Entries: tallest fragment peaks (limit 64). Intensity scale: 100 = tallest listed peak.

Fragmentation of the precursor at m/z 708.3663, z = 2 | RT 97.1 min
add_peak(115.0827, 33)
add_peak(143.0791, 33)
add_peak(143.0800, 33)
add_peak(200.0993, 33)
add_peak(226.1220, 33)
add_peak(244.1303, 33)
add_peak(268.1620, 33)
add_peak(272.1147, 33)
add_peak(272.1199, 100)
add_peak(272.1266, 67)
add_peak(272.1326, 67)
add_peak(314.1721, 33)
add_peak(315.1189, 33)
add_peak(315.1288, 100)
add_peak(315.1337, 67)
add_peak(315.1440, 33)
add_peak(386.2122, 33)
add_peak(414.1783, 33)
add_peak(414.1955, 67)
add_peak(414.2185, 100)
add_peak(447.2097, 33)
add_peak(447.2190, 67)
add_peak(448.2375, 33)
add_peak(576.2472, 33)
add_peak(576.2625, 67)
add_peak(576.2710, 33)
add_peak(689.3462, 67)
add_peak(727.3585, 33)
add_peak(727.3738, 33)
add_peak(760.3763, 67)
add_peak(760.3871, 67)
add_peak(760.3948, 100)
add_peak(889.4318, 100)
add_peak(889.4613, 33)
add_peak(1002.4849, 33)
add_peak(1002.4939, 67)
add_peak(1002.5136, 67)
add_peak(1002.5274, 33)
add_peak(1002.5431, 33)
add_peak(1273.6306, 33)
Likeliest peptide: [+43.0058]-VGDVLEAIEGGADK
Conf.: 0.85
Other possibilities: n/a
PTMs: carbamylation on the N-terminus | Backbone bonds with an ion: 9 of 13 | Observed mass: 1414.718 Da
Matched peaks:
- b3, 315.1288
- y9, 889.4318
- b4, 414.1955
- y5, 447.2190
- y6, 576.2625
- y7, 689.3462
- y8, 760.3871
- y10, 1002.5136
- b1, 143.0800
- b2, 200.0993
- y2-H2O, 244.1303
- internal LEA, 314.1721
- b7, 727.3585
- y13, 1273.6306

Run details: Source organism: Chlamydomonas reinhardtii. Digestion of the proteins employed trypsin. Instrument for these spectra: TripleTOF 5600.